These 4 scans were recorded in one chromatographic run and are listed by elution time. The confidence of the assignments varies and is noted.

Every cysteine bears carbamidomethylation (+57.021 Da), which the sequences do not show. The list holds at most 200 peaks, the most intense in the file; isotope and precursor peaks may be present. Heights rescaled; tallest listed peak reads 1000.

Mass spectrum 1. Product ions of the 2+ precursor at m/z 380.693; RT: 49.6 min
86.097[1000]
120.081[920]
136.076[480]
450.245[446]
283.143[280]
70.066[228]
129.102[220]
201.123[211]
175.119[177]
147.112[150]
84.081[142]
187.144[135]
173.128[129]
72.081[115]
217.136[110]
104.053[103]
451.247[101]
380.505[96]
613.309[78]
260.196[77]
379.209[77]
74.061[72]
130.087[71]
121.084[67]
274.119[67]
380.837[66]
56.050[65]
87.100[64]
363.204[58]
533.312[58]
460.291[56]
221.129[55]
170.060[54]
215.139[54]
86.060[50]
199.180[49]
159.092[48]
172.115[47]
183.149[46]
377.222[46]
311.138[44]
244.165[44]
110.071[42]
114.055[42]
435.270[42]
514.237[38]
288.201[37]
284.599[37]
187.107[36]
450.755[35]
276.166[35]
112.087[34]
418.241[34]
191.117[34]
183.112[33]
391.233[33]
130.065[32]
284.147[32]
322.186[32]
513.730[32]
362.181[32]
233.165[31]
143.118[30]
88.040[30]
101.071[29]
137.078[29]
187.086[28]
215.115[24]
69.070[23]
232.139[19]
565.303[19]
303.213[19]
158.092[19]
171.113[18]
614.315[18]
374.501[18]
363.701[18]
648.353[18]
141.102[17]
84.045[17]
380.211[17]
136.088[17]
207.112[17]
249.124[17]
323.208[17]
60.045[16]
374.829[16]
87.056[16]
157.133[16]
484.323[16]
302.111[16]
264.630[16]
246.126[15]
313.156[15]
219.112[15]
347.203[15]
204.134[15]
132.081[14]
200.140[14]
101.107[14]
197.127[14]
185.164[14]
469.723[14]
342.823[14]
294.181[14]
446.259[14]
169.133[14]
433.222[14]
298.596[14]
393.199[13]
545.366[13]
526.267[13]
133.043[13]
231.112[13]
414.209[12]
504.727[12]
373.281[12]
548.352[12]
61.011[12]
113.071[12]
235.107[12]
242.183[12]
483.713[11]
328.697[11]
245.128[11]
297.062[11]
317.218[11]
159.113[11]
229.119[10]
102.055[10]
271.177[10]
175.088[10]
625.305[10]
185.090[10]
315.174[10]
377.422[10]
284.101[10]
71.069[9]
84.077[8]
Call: no peptide assigned

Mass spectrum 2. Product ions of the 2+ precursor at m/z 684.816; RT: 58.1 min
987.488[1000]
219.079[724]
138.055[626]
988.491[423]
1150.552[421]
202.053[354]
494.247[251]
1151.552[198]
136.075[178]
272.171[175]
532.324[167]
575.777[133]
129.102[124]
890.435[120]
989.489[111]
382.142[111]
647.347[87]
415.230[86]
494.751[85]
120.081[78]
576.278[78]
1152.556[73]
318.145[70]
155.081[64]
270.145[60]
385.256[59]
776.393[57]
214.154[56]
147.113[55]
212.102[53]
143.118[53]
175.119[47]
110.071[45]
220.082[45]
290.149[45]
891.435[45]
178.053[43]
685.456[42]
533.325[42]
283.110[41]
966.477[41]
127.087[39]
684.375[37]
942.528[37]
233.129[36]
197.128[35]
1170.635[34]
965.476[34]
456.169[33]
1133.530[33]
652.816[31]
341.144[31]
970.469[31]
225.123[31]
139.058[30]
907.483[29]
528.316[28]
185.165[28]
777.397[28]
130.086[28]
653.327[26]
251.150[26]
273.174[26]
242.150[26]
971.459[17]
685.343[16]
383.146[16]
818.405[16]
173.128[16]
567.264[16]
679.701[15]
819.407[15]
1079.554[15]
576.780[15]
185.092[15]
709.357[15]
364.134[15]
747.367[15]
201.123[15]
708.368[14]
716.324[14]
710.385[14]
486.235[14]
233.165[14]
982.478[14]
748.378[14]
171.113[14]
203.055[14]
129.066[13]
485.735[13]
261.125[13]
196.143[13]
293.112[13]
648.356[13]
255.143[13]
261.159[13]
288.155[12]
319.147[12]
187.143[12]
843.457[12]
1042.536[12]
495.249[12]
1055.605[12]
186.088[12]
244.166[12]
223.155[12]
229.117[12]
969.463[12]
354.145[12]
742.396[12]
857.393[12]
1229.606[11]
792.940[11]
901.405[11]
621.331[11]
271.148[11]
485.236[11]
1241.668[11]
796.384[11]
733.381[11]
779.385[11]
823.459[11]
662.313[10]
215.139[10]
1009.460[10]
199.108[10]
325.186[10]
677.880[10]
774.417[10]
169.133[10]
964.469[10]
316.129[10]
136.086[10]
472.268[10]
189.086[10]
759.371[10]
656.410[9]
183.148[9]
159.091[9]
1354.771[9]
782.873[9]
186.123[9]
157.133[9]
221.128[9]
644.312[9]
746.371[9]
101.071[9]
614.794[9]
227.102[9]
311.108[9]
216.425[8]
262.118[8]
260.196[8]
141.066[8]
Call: no reliable match

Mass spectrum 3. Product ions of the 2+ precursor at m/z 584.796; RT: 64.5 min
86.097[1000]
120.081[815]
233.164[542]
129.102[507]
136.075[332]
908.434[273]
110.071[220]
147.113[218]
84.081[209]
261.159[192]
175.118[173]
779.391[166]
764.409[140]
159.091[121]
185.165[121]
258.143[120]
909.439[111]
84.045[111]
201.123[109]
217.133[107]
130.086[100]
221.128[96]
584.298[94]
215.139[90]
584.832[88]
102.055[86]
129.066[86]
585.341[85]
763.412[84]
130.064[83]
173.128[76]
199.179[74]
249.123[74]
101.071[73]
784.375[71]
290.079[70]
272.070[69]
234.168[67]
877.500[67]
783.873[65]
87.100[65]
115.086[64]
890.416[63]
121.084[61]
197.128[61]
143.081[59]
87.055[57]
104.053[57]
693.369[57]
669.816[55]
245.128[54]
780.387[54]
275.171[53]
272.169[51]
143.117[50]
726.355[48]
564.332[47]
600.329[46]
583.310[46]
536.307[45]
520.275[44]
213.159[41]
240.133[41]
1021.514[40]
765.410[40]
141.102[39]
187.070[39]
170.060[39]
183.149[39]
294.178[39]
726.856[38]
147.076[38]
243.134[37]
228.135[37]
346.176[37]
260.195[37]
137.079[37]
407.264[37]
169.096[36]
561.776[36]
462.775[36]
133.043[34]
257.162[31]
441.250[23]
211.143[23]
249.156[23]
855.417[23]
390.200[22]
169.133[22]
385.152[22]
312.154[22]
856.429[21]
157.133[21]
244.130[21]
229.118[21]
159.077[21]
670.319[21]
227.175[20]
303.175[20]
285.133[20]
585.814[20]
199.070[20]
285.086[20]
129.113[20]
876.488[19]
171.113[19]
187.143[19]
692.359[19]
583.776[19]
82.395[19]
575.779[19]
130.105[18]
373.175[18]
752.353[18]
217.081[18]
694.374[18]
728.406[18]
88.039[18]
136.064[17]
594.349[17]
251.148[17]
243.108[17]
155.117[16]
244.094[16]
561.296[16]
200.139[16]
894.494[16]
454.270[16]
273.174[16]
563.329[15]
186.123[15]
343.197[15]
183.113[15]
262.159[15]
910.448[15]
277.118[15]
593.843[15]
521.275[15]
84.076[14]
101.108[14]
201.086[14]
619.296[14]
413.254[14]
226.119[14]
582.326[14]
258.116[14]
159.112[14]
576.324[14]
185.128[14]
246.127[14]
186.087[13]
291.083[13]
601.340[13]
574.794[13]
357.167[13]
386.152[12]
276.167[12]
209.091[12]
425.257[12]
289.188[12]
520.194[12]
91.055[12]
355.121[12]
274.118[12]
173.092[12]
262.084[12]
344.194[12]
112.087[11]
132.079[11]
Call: FLEGGEEFLK, probability 95%
Peaks accounted for: 147.113 y1, 260.195 y2, 407.264 y3, 536.307 y4, 779.391 y7, 908.434 y8, 1021.514 y9, 261.159 b2, 390.200 b3, 129.102 y1-H2O, 130.086 y1-NH3, 890.416 y8-H2O, 233.164 a2, 244.094 internal EGG, 84.045 immonium E-H2O, 84.081 immonium K-NH3, 86.097 immonium L/I, 101.108 immonium K, 102.055 immonium E, 120.081 immonium F, 87.100 immonium L/I isotope, 121.084 immonium F isotope, 234.168 a2 isotope, 262.159 b2 isotope, 780.387 y7 isotope, 909.439 y8 isotope, 910.448 y8 2nd isotope

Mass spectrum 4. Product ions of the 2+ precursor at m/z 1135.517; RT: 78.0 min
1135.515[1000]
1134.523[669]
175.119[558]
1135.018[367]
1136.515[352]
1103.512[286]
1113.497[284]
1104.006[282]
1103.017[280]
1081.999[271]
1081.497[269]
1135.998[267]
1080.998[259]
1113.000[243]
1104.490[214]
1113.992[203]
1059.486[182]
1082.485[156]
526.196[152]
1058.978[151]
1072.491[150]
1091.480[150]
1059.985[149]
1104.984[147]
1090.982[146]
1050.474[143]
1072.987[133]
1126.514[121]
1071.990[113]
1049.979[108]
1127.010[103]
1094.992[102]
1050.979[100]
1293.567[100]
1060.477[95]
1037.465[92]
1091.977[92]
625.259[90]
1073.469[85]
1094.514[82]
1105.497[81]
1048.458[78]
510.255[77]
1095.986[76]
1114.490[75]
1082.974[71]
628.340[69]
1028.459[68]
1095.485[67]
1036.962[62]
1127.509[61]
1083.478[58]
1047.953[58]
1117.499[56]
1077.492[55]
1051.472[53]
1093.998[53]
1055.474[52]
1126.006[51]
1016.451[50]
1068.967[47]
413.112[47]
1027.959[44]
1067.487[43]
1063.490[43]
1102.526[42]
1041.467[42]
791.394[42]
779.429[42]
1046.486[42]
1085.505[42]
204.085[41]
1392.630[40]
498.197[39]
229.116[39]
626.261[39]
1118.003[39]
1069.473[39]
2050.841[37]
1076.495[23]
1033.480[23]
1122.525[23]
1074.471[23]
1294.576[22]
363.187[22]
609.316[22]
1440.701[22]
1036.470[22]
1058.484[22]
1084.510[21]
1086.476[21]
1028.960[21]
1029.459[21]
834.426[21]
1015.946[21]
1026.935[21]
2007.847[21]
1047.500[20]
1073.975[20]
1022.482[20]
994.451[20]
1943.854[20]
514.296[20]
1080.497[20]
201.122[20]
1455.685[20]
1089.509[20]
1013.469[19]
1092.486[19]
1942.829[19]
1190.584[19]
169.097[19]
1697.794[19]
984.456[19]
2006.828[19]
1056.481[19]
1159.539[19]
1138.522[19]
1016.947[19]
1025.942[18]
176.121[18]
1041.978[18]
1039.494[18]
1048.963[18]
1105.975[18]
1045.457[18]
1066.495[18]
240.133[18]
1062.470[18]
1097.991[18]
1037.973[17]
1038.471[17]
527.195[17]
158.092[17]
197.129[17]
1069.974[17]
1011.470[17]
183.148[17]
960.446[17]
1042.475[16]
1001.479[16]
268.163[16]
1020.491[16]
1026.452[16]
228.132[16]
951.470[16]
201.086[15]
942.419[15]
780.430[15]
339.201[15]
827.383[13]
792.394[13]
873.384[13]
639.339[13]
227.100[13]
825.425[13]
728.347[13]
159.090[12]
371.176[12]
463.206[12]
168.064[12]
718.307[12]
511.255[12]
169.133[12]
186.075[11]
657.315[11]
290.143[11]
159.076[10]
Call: no peptide assigned

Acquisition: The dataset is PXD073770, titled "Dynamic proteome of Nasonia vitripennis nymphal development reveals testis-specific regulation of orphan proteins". This sample is of Nasonia vitripennis origin. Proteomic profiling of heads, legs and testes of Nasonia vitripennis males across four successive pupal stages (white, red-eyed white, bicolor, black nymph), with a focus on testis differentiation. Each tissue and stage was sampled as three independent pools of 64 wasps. Tissues crushed in liquid nitrogen, lysed in PBS with 0.1% SDS and protease inhibitors; 15 µg short-run SDS-PAGE, single band in-gel reduced, alkylated, trypsin-digested; label-free nanoLC-MS/MS on Q Exactive HF. Protease used: trypsin. Instrument for these spectra: Q Exactive HF.